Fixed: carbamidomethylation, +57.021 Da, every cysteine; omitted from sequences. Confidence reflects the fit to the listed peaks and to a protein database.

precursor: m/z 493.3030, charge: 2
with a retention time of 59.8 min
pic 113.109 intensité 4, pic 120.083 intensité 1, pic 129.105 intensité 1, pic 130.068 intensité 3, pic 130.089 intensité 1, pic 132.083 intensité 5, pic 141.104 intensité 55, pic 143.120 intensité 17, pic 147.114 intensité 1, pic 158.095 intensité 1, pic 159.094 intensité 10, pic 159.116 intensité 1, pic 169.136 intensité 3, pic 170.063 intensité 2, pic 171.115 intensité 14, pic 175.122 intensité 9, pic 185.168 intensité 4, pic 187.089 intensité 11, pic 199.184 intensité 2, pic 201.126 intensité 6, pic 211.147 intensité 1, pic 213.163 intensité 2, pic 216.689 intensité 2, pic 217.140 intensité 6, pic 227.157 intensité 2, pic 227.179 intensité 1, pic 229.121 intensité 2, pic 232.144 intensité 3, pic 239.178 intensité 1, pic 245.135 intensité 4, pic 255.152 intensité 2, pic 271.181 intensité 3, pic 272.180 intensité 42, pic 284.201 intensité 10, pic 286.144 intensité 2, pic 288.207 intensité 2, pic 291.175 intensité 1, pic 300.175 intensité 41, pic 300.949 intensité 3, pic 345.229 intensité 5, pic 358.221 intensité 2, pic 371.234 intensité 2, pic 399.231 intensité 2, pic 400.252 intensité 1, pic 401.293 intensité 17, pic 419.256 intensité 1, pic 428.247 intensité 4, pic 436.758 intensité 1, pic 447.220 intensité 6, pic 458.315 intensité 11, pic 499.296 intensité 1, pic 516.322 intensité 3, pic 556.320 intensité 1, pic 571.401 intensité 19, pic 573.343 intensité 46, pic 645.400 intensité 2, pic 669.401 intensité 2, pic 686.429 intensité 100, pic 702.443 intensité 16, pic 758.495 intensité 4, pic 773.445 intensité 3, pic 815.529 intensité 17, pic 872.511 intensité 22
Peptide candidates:
- IWIGDILR (secure)
Mods: none
Chemical formula: C47H76N12O11
Monoisotopic mass: 984.5757 Da
Matched intensity: 62%
Cleavages seen: 7 of 7
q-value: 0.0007
Measured neutral mass: 984.591 Da
Order not shown by the fragments: none
Marked peaks: {"143.120": "IG-CO internal", "158.095": "y1-NH3+", "159.094": "W immonium", "171.115": "IG internal", "175.122": "y1+", "199.184": "IL-CO internal", "201.126": "DI-CO internal", "227.179": "IL internal", "229.121": "DI internal", "271.181": "y2-NH3+", "272.180": "a2+", "286.144": "IGD internal", "288.207": "y2+", "300.175": "b2+", "399.231": "IGDI internal", "401.293": "y3+", "428.247": "y7-NH3++", "436.758": "y7++", "499.296": "y4-NH3+", "516.322": "y4+", "556.320": "y5-NH3+", "573.343": "y5+", "669.401": "y6-NH3+", "686.429": "y6+", "872.511": "y7+"}

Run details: Digestion was done with trypsin. Spectra were acquired by HCD fragmentation; the instrument was Q Exactive HF-X.